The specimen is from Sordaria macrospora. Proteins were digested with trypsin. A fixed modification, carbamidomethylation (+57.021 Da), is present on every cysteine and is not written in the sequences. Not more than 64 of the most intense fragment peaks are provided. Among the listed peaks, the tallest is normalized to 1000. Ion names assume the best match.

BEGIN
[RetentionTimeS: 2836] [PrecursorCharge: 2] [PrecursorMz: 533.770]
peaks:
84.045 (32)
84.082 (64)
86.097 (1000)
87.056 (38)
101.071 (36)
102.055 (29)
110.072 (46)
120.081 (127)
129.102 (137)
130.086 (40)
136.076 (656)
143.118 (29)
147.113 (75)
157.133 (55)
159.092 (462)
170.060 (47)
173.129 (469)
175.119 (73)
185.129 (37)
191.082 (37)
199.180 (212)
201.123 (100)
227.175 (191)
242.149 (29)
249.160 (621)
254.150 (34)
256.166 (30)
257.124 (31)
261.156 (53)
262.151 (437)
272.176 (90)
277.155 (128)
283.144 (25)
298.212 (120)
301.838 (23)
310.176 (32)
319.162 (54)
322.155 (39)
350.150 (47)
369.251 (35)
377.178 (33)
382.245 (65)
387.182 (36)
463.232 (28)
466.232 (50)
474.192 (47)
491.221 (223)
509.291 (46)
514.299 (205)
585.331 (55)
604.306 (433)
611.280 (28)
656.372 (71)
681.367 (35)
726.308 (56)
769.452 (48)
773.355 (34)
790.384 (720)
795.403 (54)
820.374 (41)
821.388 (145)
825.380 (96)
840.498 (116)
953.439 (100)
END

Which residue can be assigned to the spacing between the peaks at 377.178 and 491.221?
The match is asparagine (N): gap 114.043, residue mass 114.043.

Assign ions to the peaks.
86.097 is immonium L/I, 790.384 is y6, 136.076 is immonium Y, 249.160 is a2, 159.092 is immonium W, 262.151 is y2, 604.306 is y5, 491.221 is y4, 277.155 is b2, 953.439 is y7, 175.119 is y1, 350.150 is YW internal, 474.192 is y4-NH3, 322.155 is YW-CO internal, 87.056 is immonium N, 387.182 is y6-NH3(2+), 773.355 is y6-NH3, 377.178 is y3, 463.232 is b3

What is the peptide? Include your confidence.
LYWLNDSR [near certain]

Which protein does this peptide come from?
Glutathione S-transferase (SMACR_02072, A0A8S8ZVH0), residues 12 to 19.